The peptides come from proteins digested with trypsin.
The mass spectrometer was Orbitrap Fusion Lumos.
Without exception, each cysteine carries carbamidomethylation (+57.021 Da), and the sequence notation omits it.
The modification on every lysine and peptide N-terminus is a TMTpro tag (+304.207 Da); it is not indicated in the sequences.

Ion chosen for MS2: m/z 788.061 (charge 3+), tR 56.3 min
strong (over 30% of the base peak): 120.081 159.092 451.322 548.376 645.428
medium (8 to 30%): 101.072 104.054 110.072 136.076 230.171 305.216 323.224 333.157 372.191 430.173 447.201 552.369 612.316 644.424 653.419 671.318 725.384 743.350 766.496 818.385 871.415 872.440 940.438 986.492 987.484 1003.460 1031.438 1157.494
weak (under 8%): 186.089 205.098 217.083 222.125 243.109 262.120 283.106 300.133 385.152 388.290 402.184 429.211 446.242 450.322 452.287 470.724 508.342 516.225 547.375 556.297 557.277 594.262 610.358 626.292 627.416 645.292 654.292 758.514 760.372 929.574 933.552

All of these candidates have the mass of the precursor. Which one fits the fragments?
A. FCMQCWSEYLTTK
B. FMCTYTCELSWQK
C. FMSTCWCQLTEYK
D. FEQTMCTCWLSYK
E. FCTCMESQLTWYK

A, namely FCMQCWSEYLTTK. b and y ions that find a matching peak: 10 for A, 3 for B, 2 for C, 2 for D and 3 for E.

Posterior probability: 99%
What each peak is: 101.072 Imm-Q, 104.054 Imm-M, 120.081 Imm-F, 136.076 Imm-Y, 159.092 Imm-W, 305.216 cleaved tag, 451.322 y1, 452.287 b1, 552.369 y2, 612.316 b2, 653.419 y3, 743.350 b3, 766.496 y4, 871.415 b4, 929.574 y5, 1031.438 b5